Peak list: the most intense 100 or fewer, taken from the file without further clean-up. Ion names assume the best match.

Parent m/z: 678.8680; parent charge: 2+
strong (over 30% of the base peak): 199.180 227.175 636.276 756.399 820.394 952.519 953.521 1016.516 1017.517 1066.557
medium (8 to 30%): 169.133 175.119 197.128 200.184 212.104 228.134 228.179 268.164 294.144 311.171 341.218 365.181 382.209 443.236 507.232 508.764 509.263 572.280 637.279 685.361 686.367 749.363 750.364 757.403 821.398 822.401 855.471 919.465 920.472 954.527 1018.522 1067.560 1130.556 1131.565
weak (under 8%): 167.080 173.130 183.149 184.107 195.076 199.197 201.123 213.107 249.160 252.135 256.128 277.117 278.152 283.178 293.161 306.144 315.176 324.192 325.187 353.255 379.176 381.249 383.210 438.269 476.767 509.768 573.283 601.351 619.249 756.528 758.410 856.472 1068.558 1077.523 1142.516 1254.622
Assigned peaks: y1+ +R (175.119); y3+ +GM[Oxidation] (379.176); y4+ +Q (507.232); y5+ +E (636.276); y6+ +I (749.363); y7+ +A (820.394); y8+ +V (919.465); y9+ +P (1016.516); y9++ (508.764); y10+ +N (1130.556); b2+ +LI (227.175); b3+ +N (341.218); b4+ +P (438.269); y3-CH4SO+ (315.176); y4-CH4SO+ (443.236); y5-CH4SO+ (572.280); y5-NH3+ (619.249); y6-CH4SO+ (685.361); y7-CH4SO+ (756.399); y8-CH4SO+ (855.471); y9-CH4SO+ (952.519); y9-CH4SO++ (476.767); y10-CH4SO+ (1066.557); b3-NH3+ (324.192); a2+ (199.180); PV-CO internal (169.133); NP-CO internal (184.107); PV internal (197.128); NP internal (212.104); IN internal (228.134); PVA internal (268.164); NPV internal (311.171); INP internal (325.187); PVAI internal (381.249); NPVA internal (382.209); a2+ M+1 (200.184); NP internal M+1 (213.107); b2+ M+1 (228.179); NPVA internal M+1 (383.210); y9++ M+1 (509.263); y9++ M+2 (509.768); y5-CH4SO+ M+1 (573.283); y5+ M+1 (637.279); y6-CH4SO+ M+1 (686.367); y6+ M+1 (750.364); y7-CH4SO+ M+1 (757.403); y7-CH4SO+ M+2 (758.410); y7+ M+1 (821.398); y7+ M+2 (822.401); y8-CH4SO+ M+1 (856.472); y8+ M+1 (920.472); y9-CH4SO+ M+1 (953.521); y9-CH4SO+ M+2 (954.527); y9+ M+1 (1017.517); y9+ M+2 (1018.522); y10-CH4SO+ M+1 (1067.560); y10-CH4SO+ M+2 (1068.558); y10+ M+1 (1131.565)
Proposed sequence: LINPVAIEQGM[Oxidation]R [0.99]
Molecular formula: C58H101N17O18S; Theoretical neutral mass: 1355.7231 Da; Error: -1.2 ppm; Explained intensity: 92%; Precursor neutral mass: 1355.721 Da; Peptide ends: one end was not made by the enzyme

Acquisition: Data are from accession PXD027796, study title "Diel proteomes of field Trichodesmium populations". The sample: organism: Trichodesmium; material: colonies of mixed morphology; setting: open ocean surface, subtropical Atlantic; extract: SDS protein extract, tryptic digest. Protease: trypsin. The data come from Q Exactive HF.